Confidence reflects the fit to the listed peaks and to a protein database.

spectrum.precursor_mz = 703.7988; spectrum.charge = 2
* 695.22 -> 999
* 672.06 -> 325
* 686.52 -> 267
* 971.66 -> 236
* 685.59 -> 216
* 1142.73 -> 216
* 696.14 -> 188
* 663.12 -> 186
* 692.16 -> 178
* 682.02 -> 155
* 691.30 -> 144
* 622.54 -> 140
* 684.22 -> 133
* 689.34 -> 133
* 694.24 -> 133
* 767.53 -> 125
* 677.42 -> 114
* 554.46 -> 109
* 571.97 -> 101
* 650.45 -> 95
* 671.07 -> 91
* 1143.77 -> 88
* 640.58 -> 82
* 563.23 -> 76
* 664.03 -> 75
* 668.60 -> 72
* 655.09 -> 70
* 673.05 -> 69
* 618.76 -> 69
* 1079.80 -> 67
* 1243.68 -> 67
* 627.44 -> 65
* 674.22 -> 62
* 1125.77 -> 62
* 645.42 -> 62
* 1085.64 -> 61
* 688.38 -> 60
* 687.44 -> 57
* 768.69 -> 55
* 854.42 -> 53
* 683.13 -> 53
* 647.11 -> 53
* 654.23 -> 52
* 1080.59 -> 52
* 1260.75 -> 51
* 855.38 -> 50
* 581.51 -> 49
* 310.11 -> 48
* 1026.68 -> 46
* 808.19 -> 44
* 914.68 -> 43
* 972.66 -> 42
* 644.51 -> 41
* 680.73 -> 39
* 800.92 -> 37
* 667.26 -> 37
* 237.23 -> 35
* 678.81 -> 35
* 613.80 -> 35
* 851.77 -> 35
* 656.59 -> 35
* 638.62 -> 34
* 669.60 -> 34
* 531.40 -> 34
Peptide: YTGNGM[+15.9949]ADEAAYK (confidence 0.99)
Share of listed intensity explained: 36% | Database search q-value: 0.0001 | Source protein: Ketol-acid reductoisomerase, chloroplastic (SELMODRAFT_159622, D8SZ86) | Organism: Selaginella moellendorffii | Precursor neutral mass: 1405.583 Da | Residues the ladder does not order: Y1-T2, A7-D8, E9-A10, A11-Y12
Marked peaks: y5 = 581.51; y7 = 767.53; y8 = 914.68; y9 = 971.66; y10 = 1085.64; y11 = 1142.73; y11++ = 571.97; b6 = 640.58; b10 = 1026.68; b12 = 1260.75; a2 = 237.23; y12++ or b6-H2O = 622.54; precursor-H2O++ = 695.22; y7 13C = 768.69; y9 13C = 972.66; y11 13C = 1143.77

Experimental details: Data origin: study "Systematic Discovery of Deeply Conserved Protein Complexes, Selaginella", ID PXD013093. The biological source of the sample is Selaginella moellendorffii. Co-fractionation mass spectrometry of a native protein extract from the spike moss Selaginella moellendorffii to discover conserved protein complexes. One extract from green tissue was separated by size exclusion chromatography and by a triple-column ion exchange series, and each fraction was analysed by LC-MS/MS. Recorded for this sample: run type: fraction series; material: green tissue; extract: native protein extract, size exclusion chromatography; fraction: SEC fraction 26. The enzyme used for digestion was trypsin. Acquired on Orbitrap Fusion Lumos. Low-resolution MS/MS; allow 0.5 m/z on fragment masses.